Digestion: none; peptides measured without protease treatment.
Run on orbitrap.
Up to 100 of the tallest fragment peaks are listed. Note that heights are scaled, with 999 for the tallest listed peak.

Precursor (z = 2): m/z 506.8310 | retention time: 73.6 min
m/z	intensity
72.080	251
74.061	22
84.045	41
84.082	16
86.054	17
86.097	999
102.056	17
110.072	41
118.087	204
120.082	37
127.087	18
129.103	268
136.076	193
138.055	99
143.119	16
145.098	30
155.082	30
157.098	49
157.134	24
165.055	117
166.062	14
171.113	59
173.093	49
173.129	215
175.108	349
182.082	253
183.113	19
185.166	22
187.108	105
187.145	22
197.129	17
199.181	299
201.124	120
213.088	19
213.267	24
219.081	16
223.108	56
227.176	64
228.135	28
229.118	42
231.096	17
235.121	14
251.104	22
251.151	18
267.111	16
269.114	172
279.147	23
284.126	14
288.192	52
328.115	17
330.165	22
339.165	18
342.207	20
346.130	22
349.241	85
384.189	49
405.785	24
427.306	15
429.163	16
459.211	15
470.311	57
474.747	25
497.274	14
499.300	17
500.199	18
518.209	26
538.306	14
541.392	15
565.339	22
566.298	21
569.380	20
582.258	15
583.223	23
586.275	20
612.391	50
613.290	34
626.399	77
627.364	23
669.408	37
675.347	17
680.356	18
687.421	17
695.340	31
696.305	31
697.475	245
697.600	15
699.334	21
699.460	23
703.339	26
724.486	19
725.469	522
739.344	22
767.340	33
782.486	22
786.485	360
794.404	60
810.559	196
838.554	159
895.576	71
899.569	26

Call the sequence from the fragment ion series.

For the precursor at m/z 506.8310 in charge state 2+, the neutral mass is 1011.647 Da.

y ladder, starting at 19.018 for water plus a proton, read from the C-terminus:
y1 118.087: +99.069 = V
y2 175.108: +57.021 = G
y3 288.192: +113.084 = L/I
y(n) 699.460: +411.268 = a gap of unknown composition
y(n) 786.485: +87.025 = S
y(n) 899.569: +113.084 = L/I
From the final y ion to the full peptide (MH+): 113.09 = L/I

Beginning at a proton (1.007), read the b ions from the N-terminus:
b2 227.176: +226.169 = possibly L/I + L/I
b4 470.311: +243.135 = possibly D + K, or R + S (order not shown)
b5 569.380: +99.069 = V
b6 626.399: +57.019 = G
b7 725.469: +99.070 = V
b8 838.554: +113.085 = L/I
b9 895.576: +57.022 = G
From the last b ion to the whole peptide (MH+ - H2O): 99.07 = V

Across the two ladders, b 470.311 to the complement of y 699.460: 156.11 = R

The peptide that matches is LISRVGVIGV, with a calculated mass of 1011.644 Da. The masses do not tell L from I, so that choice is not read from the ladders.

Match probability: 0.99
Assigned peaks: 72.080 = Imm-V, 86.097 = Imm-L/I, 118.087 = y1, 143.119 = IG-CO internal, 157.098 = y2-H2O, 171.113 = IG internal, 173.129 = IS-CO internal, 175.108 = y2, 183.113 = IS-H2O internal, 199.181 = a2, 201.124 = IS internal, 227.176 = b2, 288.192 = y3, 470.311 = b4, 569.380 = b5, 626.399 = b6, 697.475 = a7, 699.460 = y7, 725.469 = b7, 786.485 = y8, 810.559 = a8, 838.554 = b8, 895.576 = b9, 899.569 = y9